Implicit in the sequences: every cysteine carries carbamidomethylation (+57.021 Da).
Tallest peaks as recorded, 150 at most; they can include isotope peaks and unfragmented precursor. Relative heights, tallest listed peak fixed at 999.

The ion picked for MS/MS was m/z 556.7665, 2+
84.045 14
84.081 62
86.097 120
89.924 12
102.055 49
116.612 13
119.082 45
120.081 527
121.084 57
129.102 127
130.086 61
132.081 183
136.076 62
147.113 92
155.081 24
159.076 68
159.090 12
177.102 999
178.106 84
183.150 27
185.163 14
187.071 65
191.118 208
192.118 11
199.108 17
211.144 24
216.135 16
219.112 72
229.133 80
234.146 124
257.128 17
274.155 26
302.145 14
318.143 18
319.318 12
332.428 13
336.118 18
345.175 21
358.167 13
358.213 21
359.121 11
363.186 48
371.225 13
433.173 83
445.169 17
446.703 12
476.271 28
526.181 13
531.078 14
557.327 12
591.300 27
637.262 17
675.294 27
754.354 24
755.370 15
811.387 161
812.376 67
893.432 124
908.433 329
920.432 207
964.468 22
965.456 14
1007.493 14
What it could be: unidentified

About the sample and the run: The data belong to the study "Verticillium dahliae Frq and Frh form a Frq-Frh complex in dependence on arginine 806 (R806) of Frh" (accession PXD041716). The sample originates from Verticillium dahliae JR2. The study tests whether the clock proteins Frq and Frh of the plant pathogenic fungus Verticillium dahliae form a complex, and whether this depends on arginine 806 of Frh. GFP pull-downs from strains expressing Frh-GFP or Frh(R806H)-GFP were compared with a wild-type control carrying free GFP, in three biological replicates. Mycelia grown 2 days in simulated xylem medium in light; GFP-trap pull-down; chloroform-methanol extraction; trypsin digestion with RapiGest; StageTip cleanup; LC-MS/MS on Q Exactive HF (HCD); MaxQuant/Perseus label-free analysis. Recorded for this sample: strain: JR2; material: mycelium; medium: simulated xylem medium; time: 2 days; extract: GFP pull-down eluate. Proteolysis was carried out with trypsin. Run on Q Exactive HF. Processing: isotope clusters collapsed and converted to charge 1; other peaks left as measured.